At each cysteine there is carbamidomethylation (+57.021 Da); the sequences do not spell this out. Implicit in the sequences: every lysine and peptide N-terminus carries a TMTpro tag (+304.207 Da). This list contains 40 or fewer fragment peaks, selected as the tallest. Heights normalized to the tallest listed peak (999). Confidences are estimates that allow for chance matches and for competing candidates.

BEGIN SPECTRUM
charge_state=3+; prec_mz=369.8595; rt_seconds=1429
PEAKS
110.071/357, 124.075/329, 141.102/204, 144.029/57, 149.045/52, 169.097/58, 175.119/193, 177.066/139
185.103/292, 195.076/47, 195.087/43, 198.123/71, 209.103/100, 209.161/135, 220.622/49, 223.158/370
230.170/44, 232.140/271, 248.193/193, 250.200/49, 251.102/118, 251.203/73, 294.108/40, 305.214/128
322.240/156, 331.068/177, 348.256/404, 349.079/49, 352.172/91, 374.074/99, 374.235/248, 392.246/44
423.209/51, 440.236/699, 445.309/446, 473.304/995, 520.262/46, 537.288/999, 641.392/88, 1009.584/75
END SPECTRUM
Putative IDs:
* S[Phospho]VPAHGR, 99%
Modified residues: phosphorylation on S1; Molecular formula: C38[13C]7H76N13[15N]2O15P; Calculated monoisotopic mass: 1106.5558 Da; Precursor error: +0.7 ppm; Backbone bonds with an ion: 5 of 6; Observed mass: 1106.557 Da; Order taken from the database: S1-V2
Assignments: imm H 110.071, int. PA-CO 141.102, int. PA 169.097, y1+ 175.119, y3++ 185.103, int. HG 195.087, int. AH 209.103, y4++ 220.622, y2+ 232.140, intact tag 305.214, y3-NH3+ 352.172, y4-NH3+ 423.209, y4+ 440.236, b2-H3PO4+ 473.304, y5-NH3+ 520.262, y5+ 537.288, b4-H3PO4+ 641.392

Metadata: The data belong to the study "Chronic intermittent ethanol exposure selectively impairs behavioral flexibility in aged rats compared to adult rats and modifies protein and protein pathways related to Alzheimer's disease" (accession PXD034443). Source organism: Rattus norvegicus. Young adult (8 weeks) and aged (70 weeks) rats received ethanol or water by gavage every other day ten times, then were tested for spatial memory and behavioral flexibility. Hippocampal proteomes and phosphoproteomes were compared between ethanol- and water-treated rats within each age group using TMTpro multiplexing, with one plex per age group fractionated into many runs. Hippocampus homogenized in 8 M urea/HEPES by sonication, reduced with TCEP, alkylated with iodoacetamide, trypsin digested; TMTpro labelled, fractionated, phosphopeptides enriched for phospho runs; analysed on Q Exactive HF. Experimental condition: material: hippocampus; time: aged (70 weeks old at start); extract: phosphopeptide enrichment; tmt mix: ethanol gavage and water gavage rats; fraction: 4. Digestion of the proteins employed trypsin. Which instrument? Q Exactive HF.